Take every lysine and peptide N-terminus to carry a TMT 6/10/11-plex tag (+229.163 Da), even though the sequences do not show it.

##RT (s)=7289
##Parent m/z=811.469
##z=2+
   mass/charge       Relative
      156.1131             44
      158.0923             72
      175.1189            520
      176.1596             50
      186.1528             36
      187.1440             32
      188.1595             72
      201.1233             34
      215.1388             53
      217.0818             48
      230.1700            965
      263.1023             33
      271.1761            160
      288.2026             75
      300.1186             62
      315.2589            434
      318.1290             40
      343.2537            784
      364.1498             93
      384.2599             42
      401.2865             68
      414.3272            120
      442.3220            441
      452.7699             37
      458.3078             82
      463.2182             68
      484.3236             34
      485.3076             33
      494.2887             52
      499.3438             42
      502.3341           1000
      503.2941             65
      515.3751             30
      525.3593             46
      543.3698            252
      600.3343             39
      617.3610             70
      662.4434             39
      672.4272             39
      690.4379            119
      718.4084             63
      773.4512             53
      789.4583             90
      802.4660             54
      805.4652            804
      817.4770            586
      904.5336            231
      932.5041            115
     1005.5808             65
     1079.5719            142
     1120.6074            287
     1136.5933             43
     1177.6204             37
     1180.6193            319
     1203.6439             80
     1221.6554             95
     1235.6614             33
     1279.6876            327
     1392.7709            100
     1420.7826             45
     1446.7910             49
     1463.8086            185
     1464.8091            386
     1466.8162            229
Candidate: LVTFDVTDTLLR (very high)
Mods: only the fixed ones
Chemical formula: C71[13C]4H125N16[15N]O22
Matched intensity: 84%
Bonds covered: 11 of 11
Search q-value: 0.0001
Neutral mass: 1620.923 Da
Order not fixed by the main ion series: none
Interpreted peaks: y1-NH3 at 158.0923, y1 at 175.1189, int. TL-CO at 187.1440, int. VT at 201.1233, int. TL at 215.1388, int. TD at 217.0818, whole tag at 230.1700, int. FD at 263.1023, y2-NH3 at 271.1761, y2 at 288.2026, int. TDT-H2O at 300.1186, a1 at 315.2589, int. TDT at 318.1290, b1 at 343.2537, int. TFD at 364.1498, y3-NH3 at 384.2599, y3 at 401.2865, a2 at 414.3272, b2 at 442.3220, int. VTFD at 463.2182, y4-H2O at 484.3236, y4-NH3 at 485.3076, y4 at 502.3341, a3 at 515.3751, b3-H2O at 525.3593, b3 at 543.3698, y5-NH3 at 600.3343, y5 at 617.3610, a4 at 662.4434, b4-H2O at 672.4272, b4 at 690.4379, y6 at 718.4084, precursor-H2O++ at 802.4660, b5 at 805.4652, y7 at 817.4770, b6 at 904.5336, y8 at 932.5041, b7 at 1005.5808, y9 at 1079.5719, b8 at 1120.6074, y10 at 1180.6193, b9-H2O at 1203.6439, b9 at 1221.6554, y11 at 1279.6876

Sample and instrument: The origin of the sample is Drosophila melanogaster. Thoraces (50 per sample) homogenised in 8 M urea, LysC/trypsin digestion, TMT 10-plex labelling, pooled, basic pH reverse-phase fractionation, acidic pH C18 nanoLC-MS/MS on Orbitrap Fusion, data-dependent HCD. Conditions of this sample: run type: fraction series; strain: w1118; material: thorax (skeletal muscle), male; mixed conditions: age 1 week and 8 weeks; fraction: 6. Proteolysis: trypsin. The instrument in this experiment was Orbitrap Fusion; ions were fragmented by HCD.